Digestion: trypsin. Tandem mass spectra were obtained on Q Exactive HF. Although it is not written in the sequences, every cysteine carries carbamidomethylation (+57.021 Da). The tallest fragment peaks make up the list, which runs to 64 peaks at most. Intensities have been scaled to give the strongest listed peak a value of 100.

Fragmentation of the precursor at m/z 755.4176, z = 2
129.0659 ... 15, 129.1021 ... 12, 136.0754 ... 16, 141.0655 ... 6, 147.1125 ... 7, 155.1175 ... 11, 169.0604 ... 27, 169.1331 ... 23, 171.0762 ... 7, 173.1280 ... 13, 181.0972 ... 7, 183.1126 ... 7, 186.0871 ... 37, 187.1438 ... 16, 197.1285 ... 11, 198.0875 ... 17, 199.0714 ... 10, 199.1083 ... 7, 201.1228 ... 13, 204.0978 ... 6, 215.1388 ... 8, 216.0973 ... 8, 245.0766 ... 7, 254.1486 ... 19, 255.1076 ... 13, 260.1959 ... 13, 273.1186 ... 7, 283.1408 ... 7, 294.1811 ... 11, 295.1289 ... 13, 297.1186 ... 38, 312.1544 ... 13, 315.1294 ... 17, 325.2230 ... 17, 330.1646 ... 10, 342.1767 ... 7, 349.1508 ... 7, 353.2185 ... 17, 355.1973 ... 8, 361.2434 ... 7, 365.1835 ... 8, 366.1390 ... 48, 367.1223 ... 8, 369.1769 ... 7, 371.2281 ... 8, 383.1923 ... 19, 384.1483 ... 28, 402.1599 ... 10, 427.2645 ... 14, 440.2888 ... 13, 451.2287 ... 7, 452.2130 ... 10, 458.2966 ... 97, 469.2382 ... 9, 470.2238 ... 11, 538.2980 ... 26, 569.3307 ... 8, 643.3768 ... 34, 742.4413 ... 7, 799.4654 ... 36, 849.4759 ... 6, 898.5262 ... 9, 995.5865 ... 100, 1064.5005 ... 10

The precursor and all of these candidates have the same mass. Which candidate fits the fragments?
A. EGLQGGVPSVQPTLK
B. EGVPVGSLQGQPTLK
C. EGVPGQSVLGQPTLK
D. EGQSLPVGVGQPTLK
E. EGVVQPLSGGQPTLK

D; EGQSLPVGVGQPTLK.

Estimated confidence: almost certain, 99%
Peak assignments: 147.1125 is y1, 260.1959 is y2, 361.2434 is y3, 458.2966 is y4, 643.3768 is y6, 742.4413 is y7, 799.4654 is y8, 898.5262 is y9, 995.5865 is y10, 315.1294 is b3, 402.1599 is b4, 129.1021 is y1-H2O, 440.2888 is y4-H2O, 569.3307 is y5-NH3, 169.0604 is b2-H2O, 297.1186 is b3-H2O, 384.1483 is b4-H2O, 169.1331 is PV-CO internal, 173.1280 is SL-CO internal, 181.0972 is PT-H2O internal, 183.1126 is SL-H2O internal, 186.0871 is GQ internal, 187.1438 is TL-CO internal, 197.1285 is PV internal, 198.0875 is QS-H2O internal, 199.1083 is PT internal, 201.1228 is SL internal, 215.1388 is TL internal, 216.0973 is QS internal, 254.1486 is PVG internal, 255.1076 is GQS-H2O internal, 273.1186 is GQS internal, 283.1408 is GQP internal, 342.1767 is GVGQ internal, 353.2185 is PVGV internal, 538.2980 is PVGVGQ internal